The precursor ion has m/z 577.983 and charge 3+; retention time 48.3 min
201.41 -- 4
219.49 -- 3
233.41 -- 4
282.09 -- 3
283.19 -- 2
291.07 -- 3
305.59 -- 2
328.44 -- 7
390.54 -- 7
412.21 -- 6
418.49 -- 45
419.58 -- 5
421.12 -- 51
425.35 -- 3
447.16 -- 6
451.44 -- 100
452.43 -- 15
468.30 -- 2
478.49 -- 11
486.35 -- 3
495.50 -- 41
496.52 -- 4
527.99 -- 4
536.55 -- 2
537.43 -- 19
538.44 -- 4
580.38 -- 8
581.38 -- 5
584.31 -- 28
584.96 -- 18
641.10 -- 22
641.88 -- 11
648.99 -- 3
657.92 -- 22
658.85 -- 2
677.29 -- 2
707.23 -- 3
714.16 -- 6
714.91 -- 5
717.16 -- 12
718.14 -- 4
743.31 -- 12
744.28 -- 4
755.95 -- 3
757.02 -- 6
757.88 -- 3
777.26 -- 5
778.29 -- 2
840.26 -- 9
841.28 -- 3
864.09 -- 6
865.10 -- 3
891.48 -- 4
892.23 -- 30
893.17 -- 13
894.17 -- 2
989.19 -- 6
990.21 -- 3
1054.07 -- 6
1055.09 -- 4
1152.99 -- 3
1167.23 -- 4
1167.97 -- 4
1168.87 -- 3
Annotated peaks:
  451.44 y1
  580.38 y2
  743.31 y3
  840.26 y4
  421.12 y4++
  478.49 y5++
  584.31 y7++
  657.92 y8++
  418.49 b1
  777.26 b4
  892.23 b5
  495.50 b6++
  641.10 b8++
  537.43 a2
  419.58 b1 iso1
  452.43 y1 iso1
  744.28 y3 iso1
  778.29 b4 iso1
  841.28 y4 iso1
  893.17 b5 iso1
Best hit: [+304.2054]-LFPDDPYEK[+304.2054]
How sure: confident
Modifications: an iTRAQ 8-plex tag on the N-terminus and an iTRAQ 8-plex tag on K9
Elemental formula: C67[13C]14H122N16[15N]2O23
Theoretical neutral mass: 1730.9341 Da
Matched intensity: 69%
Backbone bonds with an ion: 7 of 8
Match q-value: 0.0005
From protein: Glutathione S-transferase omega-1 (Gsto1, Q9Z339)
Position in protein: 102-110
Order not shown by the fragments: P3-D4

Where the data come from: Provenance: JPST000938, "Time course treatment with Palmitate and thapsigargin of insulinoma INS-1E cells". The sample was sourced from Rattus rattus. Rat INS-1E insulinoma cells were treated with palmitate or thapsigargin over a time course (0, 4, 16, 24 h) in biological duplicate, each set labelled with iTRAQ 8-plex. The study maps the beta-cell proteome response to lipotoxicity and ER stress. The digestion used trypsin. MS/MS on LTQ Orbitrap Velos, fragmentation by CID. Fragments were measured at unit resolution, so match them within 0.5 m/z.